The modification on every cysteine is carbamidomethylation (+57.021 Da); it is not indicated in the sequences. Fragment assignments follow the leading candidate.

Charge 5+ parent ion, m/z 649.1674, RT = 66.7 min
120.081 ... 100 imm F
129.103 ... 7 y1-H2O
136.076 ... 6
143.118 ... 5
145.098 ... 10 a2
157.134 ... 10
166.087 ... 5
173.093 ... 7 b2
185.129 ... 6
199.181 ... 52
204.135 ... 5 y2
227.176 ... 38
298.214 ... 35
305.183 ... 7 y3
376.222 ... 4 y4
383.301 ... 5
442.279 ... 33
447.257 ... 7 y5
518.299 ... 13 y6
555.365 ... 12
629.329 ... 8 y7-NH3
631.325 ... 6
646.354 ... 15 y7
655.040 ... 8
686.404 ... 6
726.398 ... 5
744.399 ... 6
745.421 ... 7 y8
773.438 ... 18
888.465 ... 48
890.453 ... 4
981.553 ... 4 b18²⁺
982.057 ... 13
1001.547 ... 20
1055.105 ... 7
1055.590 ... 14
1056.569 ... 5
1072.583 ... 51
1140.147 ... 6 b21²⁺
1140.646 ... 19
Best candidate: TAQLQLAEIKHARLAM(+15.99)VAFLGFAVQAAATGK
Probability: 0.90
Elemental formula: C146H241N41O40S; Precursor error: +6.2 ppm; Share of listed intensity explained: 31%; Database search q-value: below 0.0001; Residues whose order the peaks leave open: T1-A2, Q3-A18, F19-G21, F22-A23, G30-K31

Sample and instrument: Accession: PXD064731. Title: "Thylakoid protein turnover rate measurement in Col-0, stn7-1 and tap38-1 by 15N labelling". Material from Arabidopsis thaliana was analysed. Sample conditions: strain: Col-0; genotype: wild type; treatment: 15N metabolic labelling. enzyme=trypsin. Tandem mass spectra were obtained on Orbitrap Exploris 240 by means of HCD fragmentation.